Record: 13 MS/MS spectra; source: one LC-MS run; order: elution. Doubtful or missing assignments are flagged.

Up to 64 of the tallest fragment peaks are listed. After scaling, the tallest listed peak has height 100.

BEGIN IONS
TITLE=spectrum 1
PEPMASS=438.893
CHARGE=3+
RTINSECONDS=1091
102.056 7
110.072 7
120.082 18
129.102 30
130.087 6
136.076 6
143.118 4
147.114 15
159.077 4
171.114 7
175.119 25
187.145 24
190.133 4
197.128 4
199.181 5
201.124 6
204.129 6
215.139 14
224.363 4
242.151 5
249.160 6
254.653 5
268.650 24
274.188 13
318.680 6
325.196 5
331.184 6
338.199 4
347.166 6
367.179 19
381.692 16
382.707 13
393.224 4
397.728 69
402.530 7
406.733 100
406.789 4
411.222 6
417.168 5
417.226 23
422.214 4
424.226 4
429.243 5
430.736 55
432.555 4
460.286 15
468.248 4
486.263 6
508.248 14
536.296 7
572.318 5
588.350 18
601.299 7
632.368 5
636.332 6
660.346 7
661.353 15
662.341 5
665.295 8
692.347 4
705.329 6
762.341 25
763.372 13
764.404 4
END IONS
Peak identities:
mz,ion
175.119,y1 +R
274.188,y2 +V
665.295,y5 +DM(+15.99)E
204.129,b3++ +RLH
536.296,b4 +E
268.650,b4++
325.196,b5++ +L
764.404,b6 +D
382.707,b6++
601.299,y5-CH4SO
417.226,precursor-CH4SO+++
432.555,precursor-H2O+++
102.056,imm E
110.072,imm H
Peptide candidates: {"RLHELDM(+15.99)EVR at M+1": "75%"}

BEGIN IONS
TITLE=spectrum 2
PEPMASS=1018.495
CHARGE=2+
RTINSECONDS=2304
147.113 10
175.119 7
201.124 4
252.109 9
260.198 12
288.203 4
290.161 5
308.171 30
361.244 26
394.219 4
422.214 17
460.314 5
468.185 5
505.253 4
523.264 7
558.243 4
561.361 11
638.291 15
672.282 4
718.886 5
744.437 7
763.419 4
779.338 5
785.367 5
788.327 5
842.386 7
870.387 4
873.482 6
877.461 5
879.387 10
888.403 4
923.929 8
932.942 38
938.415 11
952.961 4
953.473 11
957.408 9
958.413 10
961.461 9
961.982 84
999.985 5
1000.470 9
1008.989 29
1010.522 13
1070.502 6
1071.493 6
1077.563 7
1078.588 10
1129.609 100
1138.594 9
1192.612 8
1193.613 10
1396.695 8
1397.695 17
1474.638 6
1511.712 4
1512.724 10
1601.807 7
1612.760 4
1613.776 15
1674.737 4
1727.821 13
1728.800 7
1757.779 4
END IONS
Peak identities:
mz,ion
147.113,y1 +K
260.198,y2 +I
361.244,y3 +T
460.314,y4 +V
561.361,y5 +T
763.419,y7 +SD
877.461,y8 +N
1192.612,y11 +DLS
1396.695,y13 +GF
1511.712,y14 +D
1612.760,y15 +T
308.171,b3 +LGH
422.214,b4 +N
523.264,b5 +T
638.291,b6 +D
842.386,b8 +GF
957.408,b9 +D
1070.502,b10 +L
923.929,y17-NH3++
290.161,b3-H2O
505.253,b5-H2O
1757.779,b17-NH3
879.387,b17-NH3++
394.219,a4
1008.989,precursor-NH3++
468.185,int(HNTD)
958.413,b9 isotope
1193.613,y11 isotope
1397.695,y13 isotope
1512.724,y14 isotope
1613.776,y15 isotope
Peptide candidates: {"LGHNTDGFDLSNSDTVTIK at M+2": "99%"}
Backbone bonds with an ion: 14 of 18; Protein match: endo-polygalacturonase (PSYICH_LOCUS1998, A0A9P0CI89); Protein's organism: Psylliodes chrysocephalus

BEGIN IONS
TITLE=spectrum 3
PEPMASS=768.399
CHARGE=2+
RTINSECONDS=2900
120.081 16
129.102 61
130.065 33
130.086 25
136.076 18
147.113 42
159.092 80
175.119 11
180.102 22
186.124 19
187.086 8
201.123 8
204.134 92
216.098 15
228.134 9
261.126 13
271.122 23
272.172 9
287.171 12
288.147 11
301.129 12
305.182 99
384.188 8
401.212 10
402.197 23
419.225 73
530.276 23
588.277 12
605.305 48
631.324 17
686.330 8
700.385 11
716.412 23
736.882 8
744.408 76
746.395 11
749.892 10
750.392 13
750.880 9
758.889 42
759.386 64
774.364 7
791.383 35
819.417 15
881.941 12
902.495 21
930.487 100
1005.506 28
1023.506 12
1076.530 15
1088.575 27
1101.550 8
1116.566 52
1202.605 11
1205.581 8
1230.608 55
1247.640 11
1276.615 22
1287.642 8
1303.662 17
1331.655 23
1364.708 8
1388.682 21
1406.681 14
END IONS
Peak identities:
mz,ion
147.113,y1 +K
204.134,y2 +G
305.182,y3 +T
419.225,y4 +N
605.305,y5 +W
791.383,y6 +W
1005.506,y8 +TI
1247.640,y10 +LE
288.147,b2 +MR
530.276,b4 +LE
631.324,b5 +T
744.408,b6 +I
930.487,b7 +W
1116.566,b8 +W
1230.608,b9 +N
1331.655,b10 +T
1388.682,b11 +G
129.102,y1-H2O
130.086,y1-NH3
186.124,y2-H2O
287.171,y3-H2O
401.212,y4-H2O
402.197,y4-NH3
588.277,y5-NH3
774.364,y6-NH3
271.122,b2-NH3
686.330,b11-NH3++
716.412,a6
902.495,a7
1088.575,a8
1303.662,a10
758.889,precursor-H2O++
759.386,precursor-NH3++
216.098,int(NT)
301.129,int(WN)
159.092,imm W
Peptide candidates: {"MRLETIWWNTGK at M+1": "99%"}
Backbone bonds with an ion: 9 of 11

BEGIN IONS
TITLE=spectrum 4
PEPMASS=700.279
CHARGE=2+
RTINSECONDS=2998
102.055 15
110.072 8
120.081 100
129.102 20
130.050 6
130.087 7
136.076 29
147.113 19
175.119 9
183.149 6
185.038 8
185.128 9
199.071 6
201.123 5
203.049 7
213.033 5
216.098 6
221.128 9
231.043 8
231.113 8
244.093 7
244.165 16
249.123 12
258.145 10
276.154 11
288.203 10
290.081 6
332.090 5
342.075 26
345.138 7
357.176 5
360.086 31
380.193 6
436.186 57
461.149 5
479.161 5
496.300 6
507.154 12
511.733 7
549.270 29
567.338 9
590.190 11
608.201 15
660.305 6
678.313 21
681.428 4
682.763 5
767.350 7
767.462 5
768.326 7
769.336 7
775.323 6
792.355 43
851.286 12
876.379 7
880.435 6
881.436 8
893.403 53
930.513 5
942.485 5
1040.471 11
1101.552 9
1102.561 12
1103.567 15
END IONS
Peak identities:
mz,ion
147.113,y1 +K
276.154,y2 +E
436.186,y3 +C(+57.02)
549.270,y4 +I
678.313,y5 +E
792.355,y6 +N
893.403,y7 +T
1040.471,y8 +F
231.043,b2 +C(+39.99)S
360.086,b3 +E
507.154,b4 +F
608.201,b5 +T
851.286,b7 +NE
129.102,y1-H2O
130.087,y1-NH3
258.145,y2-H2O
660.305,y5-H2O
775.323,y6-NH3
876.379,y7-NH3
511.733,y8-H2O++
213.033,b2-H2O
342.075,b3-H2O
590.190,b5-H2O
203.049,a2
332.090,a3
479.161,a4
216.098,int(TN)
221.128,int(FT-CO)
231.113,int(FT-H2O)
244.093,int(NE)
249.123,int(FT)
290.081,int(C(+57.02)E)
345.138,int(TNE)
357.176,int(NEI)
102.055,imm E
120.081,imm F
Peptide candidates: {"C(+39.99)SEFTNEIC(+57.02)EK": "75%"}

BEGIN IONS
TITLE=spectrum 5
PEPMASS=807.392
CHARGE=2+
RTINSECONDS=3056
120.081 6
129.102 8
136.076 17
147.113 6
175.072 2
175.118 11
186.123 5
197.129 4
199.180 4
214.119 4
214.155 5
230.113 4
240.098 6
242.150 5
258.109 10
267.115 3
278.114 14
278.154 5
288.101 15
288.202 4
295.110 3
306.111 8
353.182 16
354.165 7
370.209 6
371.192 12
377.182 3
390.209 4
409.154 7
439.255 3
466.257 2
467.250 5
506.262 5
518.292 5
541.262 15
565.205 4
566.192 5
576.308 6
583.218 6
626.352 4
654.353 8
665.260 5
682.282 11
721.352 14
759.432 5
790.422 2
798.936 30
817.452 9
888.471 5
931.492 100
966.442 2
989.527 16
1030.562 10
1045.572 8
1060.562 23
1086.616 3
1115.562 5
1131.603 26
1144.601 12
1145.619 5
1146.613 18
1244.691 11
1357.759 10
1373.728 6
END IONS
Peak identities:
mz,ion
147.113,y1 +K
278.154,y2 +M
506.262,y4 +DI
721.352,y6 +SQ
931.492,y8 +PI
466.257,y8++
1030.562,y9 +V
1144.601,y10 +N
175.072,b2 +SS
306.111,b3 +M
583.218,b5 +YN
682.282,b6 +V
129.102,y1-H2O
288.101,b3-H2O
565.205,b5-H2O
566.192,b5-NH3
665.260,b6-NH3
278.114,a3
377.182,int(YNV)
409.154,int(MYN)
541.262,int(PISQD)
136.076,imm Y
Peptide candidates: {"SSMYNVPISQDIMK at M+1": "99%"}
Backbone bonds with an ion: 9 of 13; Protein match: Protein transport protein Sec24C (PSYICH_LOCUS13853, A0A9P0GGX3); Protein's organism: Psylliodes chrysocephalus

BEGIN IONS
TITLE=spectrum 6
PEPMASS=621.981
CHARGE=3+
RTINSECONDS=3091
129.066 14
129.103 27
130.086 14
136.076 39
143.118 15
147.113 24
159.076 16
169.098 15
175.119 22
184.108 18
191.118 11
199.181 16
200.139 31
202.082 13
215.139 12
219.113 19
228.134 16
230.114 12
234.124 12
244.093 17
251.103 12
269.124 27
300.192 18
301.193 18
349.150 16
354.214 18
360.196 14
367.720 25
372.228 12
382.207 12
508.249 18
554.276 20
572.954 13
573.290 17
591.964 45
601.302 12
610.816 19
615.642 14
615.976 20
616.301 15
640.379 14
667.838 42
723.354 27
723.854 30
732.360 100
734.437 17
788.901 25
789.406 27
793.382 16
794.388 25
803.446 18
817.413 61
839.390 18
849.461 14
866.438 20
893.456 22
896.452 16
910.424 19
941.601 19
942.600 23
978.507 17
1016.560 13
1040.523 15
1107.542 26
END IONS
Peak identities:
mz,ion
147.113,y1 +K
734.437,y6
367.720,y6++
849.461,y7 +D
978.507,y8 +E
1107.542,y9 +E
554.276,y9++
610.816,y10++ +I
667.838,y11++ +N
732.360,y12++ +E
788.901,y13++ +I
817.413,y14++ +G
896.452,y16++ +GT
129.066,b2 +AG
230.114,b3 +T
129.103,y1-H2O
130.086,y1-NH3
300.192,y3-NH3
723.354,y12-H2O++
723.854,y12-NH3++
269.124,b4-H2O
382.207,b5-H2O
615.642,precursor-H2O+++
615.976,precursor-NH3+++
159.076,int(GT)
200.139,int(NI-CO)
228.134,int(NI)
244.093,int(EN)
789.406,y13++ isotope
Peptide candidates: {"AGTGIENIEEDFRNGLK at M+1": "99%"}
Backbone bonds with an ion: 12 of 16; Protein match: Alpha-actinin, sarcomeric (PSYICH_LOCUS5733, A0A9P0CRR4); Protein's organism: Psylliodes chrysocephalus

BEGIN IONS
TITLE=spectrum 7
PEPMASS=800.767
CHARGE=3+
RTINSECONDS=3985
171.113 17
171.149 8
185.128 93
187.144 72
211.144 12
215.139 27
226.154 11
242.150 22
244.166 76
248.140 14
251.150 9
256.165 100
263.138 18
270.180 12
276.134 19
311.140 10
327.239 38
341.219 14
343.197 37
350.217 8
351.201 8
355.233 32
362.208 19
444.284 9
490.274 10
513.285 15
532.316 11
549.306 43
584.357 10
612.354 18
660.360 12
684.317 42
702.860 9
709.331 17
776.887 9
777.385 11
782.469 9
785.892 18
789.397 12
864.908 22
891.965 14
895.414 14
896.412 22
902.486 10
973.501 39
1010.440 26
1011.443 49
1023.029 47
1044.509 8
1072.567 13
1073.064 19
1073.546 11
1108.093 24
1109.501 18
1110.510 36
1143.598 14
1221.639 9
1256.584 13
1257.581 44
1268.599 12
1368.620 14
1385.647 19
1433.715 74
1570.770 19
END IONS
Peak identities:
mz,ion
244.166,y2 +PK
444.284,y4 +SL
660.360,y6 +SE
789.397,y7 +E
902.486,y8 +L
1221.639,y11 +YGV
1433.715,y13 +PD
1570.770,y14 +H
785.892,y14++
891.965,y16++ +VI
973.501,y17++ +Y
1023.029,y18++ +V
1072.567,y19++ +V
1108.093,y20++ +A
1143.598,y21++ +A
185.128,b2 +LA
256.165,b3 +A
355.233,b4 +V
532.316,b10++
226.154,y2-H2O
776.887,y14-H2O++
777.385,y14-NH3++
327.239,a4
171.113,int(AV)
211.144,int(LP)
242.150,int(AAV)
251.150,int(IH)
263.138,int(VY)
270.180,int(AVV)
341.219,int(AAVV)
350.217,int(VIH)
362.208,int(VVY)
513.285,int(YVIH)
1073.064,y19++ isotope
Peptide candidates: {"LAAVVYVIHPDYGVLESESLPK at M+1": "99%"}
Backbone bonds with an ion: 15 of 21; Protein match: Uncharacterized protein (PSYICH_LOCUS3435, A0A9P0CIC8); Protein's organism: Psylliodes chrysocephalus

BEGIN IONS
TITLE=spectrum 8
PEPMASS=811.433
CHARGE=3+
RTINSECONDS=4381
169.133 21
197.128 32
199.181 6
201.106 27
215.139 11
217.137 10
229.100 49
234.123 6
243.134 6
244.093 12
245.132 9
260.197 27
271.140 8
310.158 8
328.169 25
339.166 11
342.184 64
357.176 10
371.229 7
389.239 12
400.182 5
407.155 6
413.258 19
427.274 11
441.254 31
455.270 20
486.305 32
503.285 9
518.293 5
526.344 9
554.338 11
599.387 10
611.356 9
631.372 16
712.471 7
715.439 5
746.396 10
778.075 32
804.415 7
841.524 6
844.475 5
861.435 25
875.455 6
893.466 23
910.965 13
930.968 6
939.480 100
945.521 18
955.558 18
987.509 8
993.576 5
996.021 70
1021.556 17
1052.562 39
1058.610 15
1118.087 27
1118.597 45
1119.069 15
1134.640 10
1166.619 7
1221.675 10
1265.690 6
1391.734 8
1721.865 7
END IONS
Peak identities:
mz,ion
260.197,y2 +LK
389.239,y3 +E
631.372,y5 +LE
746.396,y6 +D
893.466,y7 +F
1021.556,y8 +K
1134.640,y9 +L
1391.734,y11 +EQ
804.415,y13++ +SE
1721.865,y14 +N
861.435,y14++
910.965,y15++ +V
939.480,y16++ +G
996.021,y17++ +I
1052.562,y18++ +L
1118.087,y19++ +M
1166.619,y20++ +P
778.075,y20+++
197.128,b2 +VP
328.169,b3 +M
441.254,b4 +L
554.338,b5 +I
611.356,b6 +G
371.229,y3-H2O
875.455,y7-H2O
930.968,y16-NH3++
987.509,y17-NH3++
310.158,b3-H2O
169.133,a2
413.258,a4
526.344,a5
201.106,int(PM-CO)
215.139,int(LE-CO)
217.137,int(ML-CO)
229.100,int(PM)
243.134,int(LE)
245.132,int(ML)
271.140,int(GVN)
342.184,int(PML)
455.270,int(PMLI)
1118.597,y19++ isotope
Peptide candidates: {"VPMLIGVNSEEQLKFDLEELK at M+1": "99%"}
Backbone bonds with an ion: 16 of 20; Protein match: Carboxylic ester hydrolase (PSYICH_LOCUS5101, A0A9P0GAY5); Protein's organism: Psylliodes chrysocephalus

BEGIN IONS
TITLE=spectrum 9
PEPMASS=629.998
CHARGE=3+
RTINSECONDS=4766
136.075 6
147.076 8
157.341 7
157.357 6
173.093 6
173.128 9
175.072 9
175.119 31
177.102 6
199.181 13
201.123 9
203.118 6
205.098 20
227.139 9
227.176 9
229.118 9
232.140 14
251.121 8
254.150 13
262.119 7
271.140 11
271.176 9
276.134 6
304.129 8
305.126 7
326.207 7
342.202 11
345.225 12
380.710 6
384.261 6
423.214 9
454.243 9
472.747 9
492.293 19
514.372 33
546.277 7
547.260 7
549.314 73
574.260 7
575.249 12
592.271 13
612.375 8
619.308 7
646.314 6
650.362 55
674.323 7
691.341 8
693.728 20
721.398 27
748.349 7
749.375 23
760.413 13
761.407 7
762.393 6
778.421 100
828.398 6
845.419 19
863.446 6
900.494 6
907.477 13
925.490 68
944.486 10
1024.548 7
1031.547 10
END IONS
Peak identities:
mz,ion
175.119,y1 +R
232.140,y2 +G
345.225,y3 +I
492.293,y4 +F
549.314,y5 +G
650.362,y6 +T
721.398,y7 +A
778.421,y8 +G
925.490,y9 +F
175.072,b2 +SS
592.271,b6
691.341,b7 +V
760.413,y8-H2O
380.710,y8-H2O++
907.477,y9-H2O
454.243,y9-H2O++
304.129,b3-H2O
574.260,b6-H2O
575.249,b6-NH3
845.419,b9-H2O
944.486,b10-H2O
147.076,a2
173.093,int(AT)
173.128,int(TV-CO)
177.102,int(FG-CO)
201.123,int(TV)
205.098,int(FG)
262.119,int(FN)
271.140,int(NGV)
276.134,int(FGA)
Peptide candidates: {"SSFNGVVATVFGATGFIGR at M+1": "99%"}
Backbone bonds with an ion: 12 of 18; Protein match: NADH dehydrogenase [ubiquinone] 1 alpha subcomplex subunit 9, mitochondrial (PSYICH_LOCUS11014, A0A9P0GI26); Protein's organism: Psylliodes chrysocephalus

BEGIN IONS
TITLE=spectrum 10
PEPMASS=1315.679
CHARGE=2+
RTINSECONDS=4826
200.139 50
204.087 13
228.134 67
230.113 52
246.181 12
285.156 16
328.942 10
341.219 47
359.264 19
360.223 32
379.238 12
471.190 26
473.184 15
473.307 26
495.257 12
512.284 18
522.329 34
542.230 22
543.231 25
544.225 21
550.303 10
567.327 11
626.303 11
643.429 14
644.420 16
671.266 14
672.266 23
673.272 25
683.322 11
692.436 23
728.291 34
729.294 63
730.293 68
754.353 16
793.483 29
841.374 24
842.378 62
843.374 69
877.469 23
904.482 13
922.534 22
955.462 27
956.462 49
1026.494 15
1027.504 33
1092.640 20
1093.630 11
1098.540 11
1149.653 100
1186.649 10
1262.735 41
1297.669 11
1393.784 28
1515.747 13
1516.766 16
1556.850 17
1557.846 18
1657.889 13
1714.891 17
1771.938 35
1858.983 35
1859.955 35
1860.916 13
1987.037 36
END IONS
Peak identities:
mz,ion
246.181,y2 +VK
359.264,y3 +L
522.329,y4 +Y
692.436,y6 +GL
793.483,y7 +T
922.534,y8 +E
1092.640,y10 +GL
1149.653,y11 +G
1262.735,y12 +I
1393.784,y13 +M
1556.850,y14 +Y
1657.889,y15 +T
1714.891,y16 +G
1771.938,y17 +G
1858.983,y18 +S
1987.037,y20 +GA
228.134,b2 +NL
341.219,b3 +I
512.284,b5 +NG
877.469,y17-H2O++
495.257,b5-NH3
626.303,b6-NH3
683.322,b7-NH3
754.353,b8-NH3
200.139,a2
285.156,int(ING)
1557.846,y14 isotope
Peptide candidates: {"NLINGMGASGGTYMIGGLETGLYLVK at M+1": "99%"}
Backbone bonds with an ion: 19 of 25; Protein match: Inter-alpha-trypsin inhibitor heavy chain H4-like (PSYICH_LOCUS13579, A0A9P0D302); Protein's organism: Psylliodes chrysocephalus

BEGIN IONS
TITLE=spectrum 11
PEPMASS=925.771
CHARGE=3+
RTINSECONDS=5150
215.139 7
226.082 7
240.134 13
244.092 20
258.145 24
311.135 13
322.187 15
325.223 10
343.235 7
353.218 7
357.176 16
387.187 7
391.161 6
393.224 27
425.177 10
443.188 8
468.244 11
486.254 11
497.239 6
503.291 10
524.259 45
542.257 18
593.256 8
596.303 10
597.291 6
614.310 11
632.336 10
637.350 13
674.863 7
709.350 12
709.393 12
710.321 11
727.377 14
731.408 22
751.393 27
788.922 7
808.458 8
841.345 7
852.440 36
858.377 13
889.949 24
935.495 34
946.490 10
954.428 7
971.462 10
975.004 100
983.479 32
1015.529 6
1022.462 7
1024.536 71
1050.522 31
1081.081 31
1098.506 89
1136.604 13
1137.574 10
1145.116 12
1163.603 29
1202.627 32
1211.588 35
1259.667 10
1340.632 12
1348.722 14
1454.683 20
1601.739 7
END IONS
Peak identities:
mz,ion
322.187,y2 +FR
393.224,y3 +A
524.259,y4 +M
637.350,y5 +I
751.393,y6 +N
852.440,y7 +T
983.479,y8 +M
1098.506,y9 +D
1211.588,y10 +I
1340.632,y11 +E
1454.683,y12 +N
1601.739,y13 +F
443.188,b4
542.257,b5 +V
858.377,b8 +NAM
971.462,b9 +L
597.291,y10-H2O++
311.135,b3-H2O
425.177,b4-H2O
841.345,b8-NH3
954.428,b9-NH3
357.176,int(NEI)
391.161,int(FNE)
Peptide candidates: {"EAQNVNAMLTTFNEIDMTNIMAFR at M+1": "99%"}
Backbone bonds with an ion: 16 of 23; Protein match: Dihydrolipoyllysine-residue succinyltransferase component of 2-oxoglutarate dehydrogenase complex, mitochondrial (PSYICH_LOCUS15619, A0A9P0DBL7); Protein's organism: Psylliodes chrysocephalus

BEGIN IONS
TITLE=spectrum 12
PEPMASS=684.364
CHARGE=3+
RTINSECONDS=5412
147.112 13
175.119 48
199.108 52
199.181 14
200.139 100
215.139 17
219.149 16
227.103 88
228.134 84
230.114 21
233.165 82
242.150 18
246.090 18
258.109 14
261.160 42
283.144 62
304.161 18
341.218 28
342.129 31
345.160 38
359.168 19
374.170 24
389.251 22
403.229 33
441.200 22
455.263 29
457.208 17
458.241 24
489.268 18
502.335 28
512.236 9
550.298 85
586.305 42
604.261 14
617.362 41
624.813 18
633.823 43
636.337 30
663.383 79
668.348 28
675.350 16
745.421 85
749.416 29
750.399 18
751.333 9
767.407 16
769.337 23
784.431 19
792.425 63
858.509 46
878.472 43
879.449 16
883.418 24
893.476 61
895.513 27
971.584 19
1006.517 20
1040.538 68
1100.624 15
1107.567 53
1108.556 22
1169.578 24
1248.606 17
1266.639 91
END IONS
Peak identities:
mz,ion
175.119,y1 +R
304.161,y2 +E
403.229,y3 +V
550.298,y4 +F
663.383,y5 +L
792.425,y6 +E
893.476,y7 +T
1040.538,y8 +F
1169.578,y9 +E
1266.639,y10 +P
633.823,y10++
228.134,b2 +NI
341.218,b3 +L
455.263,b4 +N
586.305,b5 +M
784.431,b7 +VV
624.813,y10-H2O++
668.348,b6-NH3
767.407,b7-NH3
200.139,a2
199.108,int(PE-CO)
227.103,int(PE)
233.165,int(LF-CO)
246.090,int(NM)
261.160,int(LF)
345.160,int(NMV)
374.170,int(PEF)
458.241,int(LNMV)
489.268,int(ELFV)
604.261,int(PEFTE)
Peptide candidates: {"NILNMVVPEFTELFVER at M+1": "99%"}
Backbone bonds with an ion: 14 of 16; Protein match: Cation-transporting ATPase 13A1 (PSYICH_LOCUS5697, A0A9P0CSA9); Protein's organism: Psylliodes chrysocephalus

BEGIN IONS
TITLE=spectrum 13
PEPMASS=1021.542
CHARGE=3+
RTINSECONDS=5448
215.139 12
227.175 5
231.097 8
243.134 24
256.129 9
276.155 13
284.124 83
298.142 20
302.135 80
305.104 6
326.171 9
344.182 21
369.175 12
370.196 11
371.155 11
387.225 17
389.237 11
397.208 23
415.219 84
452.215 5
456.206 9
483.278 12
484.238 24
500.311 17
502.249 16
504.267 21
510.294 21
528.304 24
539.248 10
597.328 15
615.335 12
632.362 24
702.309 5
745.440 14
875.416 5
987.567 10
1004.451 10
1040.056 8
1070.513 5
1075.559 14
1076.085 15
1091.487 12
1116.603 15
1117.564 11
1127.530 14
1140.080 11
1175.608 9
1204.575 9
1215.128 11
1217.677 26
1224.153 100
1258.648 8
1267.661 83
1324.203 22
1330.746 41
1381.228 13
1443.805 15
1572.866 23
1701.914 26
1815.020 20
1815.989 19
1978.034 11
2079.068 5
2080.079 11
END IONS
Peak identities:
mz,ion
276.155,y2 +EK
389.237,y3 +I
504.267,y4 +D
632.362,y5 +K
745.440,y6 +I
987.567,y8 +EI
1116.603,y9 +E
1217.677,y10 +T
1330.746,y11 +L
1443.805,y12 +I
1572.866,y13 +E
1701.914,y14 +E
1815.020,y15 +L
1978.034,y16 +Y
1040.056,y17++ +T
1075.559,y18++ +A
1140.080,y19++ +E
1175.608,y20++ +A
1224.153,y21++ +P
1267.661,y22++ +S
1324.203,y23++ +L
302.135,b3 +ATE
415.219,b4 +L
528.304,b5 +L
615.335,b6 +S
1215.128,y21-H2O++
1258.648,y22-H2O++
284.124,b3-H2O
397.208,b4-H2O
510.294,b5-H2O
597.328,b6-H2O
387.225,a4
500.311,a5
215.139,int(LT)
227.175,int(LL)
231.097,int(TE)
243.134,int(EL)
256.129,int(SPA)
298.142,int(PAE)
326.171,int(TEL-H2O)
344.182,int(TEL)
369.175,int(PAEA)
Peptide candidates: {"ATELLSPAEATYLEEILTEEIIKDIEK at M+1": "99%"}
Backbone bonds with an ion: 22 of 26; Protein match: Titin (PSYICH_LOCUS13790, A0A9P0D7V0); Protein's organism: Psylliodes chrysocephalus

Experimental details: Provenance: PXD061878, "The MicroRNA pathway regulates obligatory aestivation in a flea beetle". Taxon: Psylliodes chrysocephalus. Sample conditions: material: whole body, adult females (pool of 4). The digestion used trypsin. Instrument: Q Exactive (fragmentation by HCD).